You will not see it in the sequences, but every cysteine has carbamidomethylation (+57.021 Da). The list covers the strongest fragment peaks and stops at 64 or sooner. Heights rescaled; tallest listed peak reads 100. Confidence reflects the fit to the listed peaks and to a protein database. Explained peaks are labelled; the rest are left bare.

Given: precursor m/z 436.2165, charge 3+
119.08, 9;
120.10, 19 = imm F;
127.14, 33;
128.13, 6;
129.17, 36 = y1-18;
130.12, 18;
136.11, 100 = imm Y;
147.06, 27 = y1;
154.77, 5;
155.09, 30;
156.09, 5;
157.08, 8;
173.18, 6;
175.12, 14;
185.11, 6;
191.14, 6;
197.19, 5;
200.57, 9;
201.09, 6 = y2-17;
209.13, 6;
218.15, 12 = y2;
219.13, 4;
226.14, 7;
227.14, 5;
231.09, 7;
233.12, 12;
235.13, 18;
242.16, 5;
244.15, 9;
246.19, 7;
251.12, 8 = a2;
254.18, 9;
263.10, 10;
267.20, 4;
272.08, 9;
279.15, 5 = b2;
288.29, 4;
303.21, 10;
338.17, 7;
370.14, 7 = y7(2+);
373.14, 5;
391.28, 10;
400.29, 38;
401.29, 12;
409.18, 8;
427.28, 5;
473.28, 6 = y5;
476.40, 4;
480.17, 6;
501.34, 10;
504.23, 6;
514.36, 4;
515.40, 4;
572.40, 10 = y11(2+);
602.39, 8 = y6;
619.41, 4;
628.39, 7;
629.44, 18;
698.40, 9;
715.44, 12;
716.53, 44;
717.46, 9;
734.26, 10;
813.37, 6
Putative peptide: YDFAAHEAAIAK
Match probability: 99%
Next best: -
Molecular formula: C60H87N15O18
Share of listed intensity explained: 32%
Source protein: Secreted protein (AB1Y20_001539, A0AB34K818)
Position in protein: 55-66
Stretches of unproven order: F3-A5, A8-I10

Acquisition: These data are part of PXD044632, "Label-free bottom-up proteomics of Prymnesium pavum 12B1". Species sampled: Prymnesium parvum. The sample: strain: 12B1; material: lyophilized cell pellet; extract: tryptic peptides (urea/SDS lysate). Digestion was done with trypsin. Mass spectrometer Orbitrap Fusion, fragmentation HCD. Low-resolution MS/MS; allow 0.5 m/z on fragment masses.